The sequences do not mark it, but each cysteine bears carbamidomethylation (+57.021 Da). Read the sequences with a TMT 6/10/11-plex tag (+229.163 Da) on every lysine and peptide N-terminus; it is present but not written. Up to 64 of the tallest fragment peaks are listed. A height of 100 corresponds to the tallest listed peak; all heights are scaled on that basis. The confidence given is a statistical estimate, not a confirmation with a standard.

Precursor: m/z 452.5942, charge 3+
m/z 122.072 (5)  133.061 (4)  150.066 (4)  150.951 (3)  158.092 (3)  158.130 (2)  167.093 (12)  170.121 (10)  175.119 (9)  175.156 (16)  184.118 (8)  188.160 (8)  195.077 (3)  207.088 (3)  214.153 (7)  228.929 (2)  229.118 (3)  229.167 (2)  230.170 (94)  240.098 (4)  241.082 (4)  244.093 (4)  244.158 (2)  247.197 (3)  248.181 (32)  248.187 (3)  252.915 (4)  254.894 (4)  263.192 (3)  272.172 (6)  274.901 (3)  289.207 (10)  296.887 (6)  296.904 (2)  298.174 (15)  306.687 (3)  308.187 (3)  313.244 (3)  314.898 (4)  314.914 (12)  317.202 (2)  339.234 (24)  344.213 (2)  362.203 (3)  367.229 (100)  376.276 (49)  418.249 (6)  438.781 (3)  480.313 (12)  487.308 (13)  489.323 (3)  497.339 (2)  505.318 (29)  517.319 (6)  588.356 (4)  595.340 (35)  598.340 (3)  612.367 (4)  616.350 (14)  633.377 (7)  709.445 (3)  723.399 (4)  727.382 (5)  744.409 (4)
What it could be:
1. HLENEQK: 70%
2. HLENQEK: 10%
Two adjacent residues could be the other way round.
Precursor neutral mass: 1354.761 Da
Peak labels (top candidate): 184.118: b1²⁺, 230.170: intact tag, 244.158: y2-NH3²⁺, 308.187: y3-H2O²⁺, 339.234: a1, 362.203: b4²⁺, 367.229: b1, 376.276: y1, 480.313: b2, 487.308: y2-NH3, 616.350: y3-NH3, 633.377: y3, 723.399: b4

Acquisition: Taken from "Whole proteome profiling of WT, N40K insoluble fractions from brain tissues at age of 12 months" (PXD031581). The sample was obtained from Mus musculus. Recorded for this sample: run type: fraction series; material: hippocampus; time: 12 months of age; extract: RIPA-insoluble fraction (8 M urea, 2% SDS); tmt mix: wild type and N40K transgenic; fraction: 33. Proteolytic enzyme: trypsin. The instrument in this experiment was Q Exactive HF; ions were fragmented by HCD.